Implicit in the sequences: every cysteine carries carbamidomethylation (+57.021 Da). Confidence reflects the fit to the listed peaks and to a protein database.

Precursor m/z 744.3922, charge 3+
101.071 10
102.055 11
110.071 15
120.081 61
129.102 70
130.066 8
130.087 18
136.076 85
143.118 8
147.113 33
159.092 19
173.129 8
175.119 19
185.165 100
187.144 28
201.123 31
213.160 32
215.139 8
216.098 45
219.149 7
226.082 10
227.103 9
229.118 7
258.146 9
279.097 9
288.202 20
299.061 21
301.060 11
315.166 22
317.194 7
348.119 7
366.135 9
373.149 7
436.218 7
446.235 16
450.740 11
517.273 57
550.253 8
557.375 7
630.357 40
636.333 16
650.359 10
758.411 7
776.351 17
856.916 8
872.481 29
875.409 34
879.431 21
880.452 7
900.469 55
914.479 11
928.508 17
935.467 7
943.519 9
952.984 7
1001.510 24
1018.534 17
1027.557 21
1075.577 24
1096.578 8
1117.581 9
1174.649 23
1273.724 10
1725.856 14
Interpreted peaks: {"Imm-E": 102.055, "Imm-H": 110.071, "Imm-Y": 136.076, "y1": 175.119, "y3": 317.194, "y4": 446.235, "y5": 517.273, "y6": 630.357, "b7": 650.359, "y8": 872.481, "y17-H2O 2+": 900.469, "b9": 914.479, "y9": 943.519, "y18 2+": 952.984, "b10": 1027.557, "b11-H2O": 1096.578, "y11": 1117.581}
Top hit: AAALSHVTYLSSSAELLAEAAR
P(correct): 99%
Other candidates: n/a
Modified residues: none
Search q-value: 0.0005
Protein: Uncharacterized protein (Tb10.70.0470, Q38AX0)
Position in protein: 413-434
Species: Trypanosoma brucei
Measured neutral mass: 2230.155 Da
Residues whose order the peaks leave open: A1-L4, S5-V7, T8-Y9, E15-L16

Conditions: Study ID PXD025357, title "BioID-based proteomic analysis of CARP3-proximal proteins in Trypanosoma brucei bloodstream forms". This one is from Trypanosoma brucei. Recorded for this sample: material: cells; time: bloodstream form. Protein digestion was performed with trypsin. Acquired on Q Exactive. These are deconvoluted peaks, so an ion of higher charge, the precursor included, can appear at its 1+ m/z.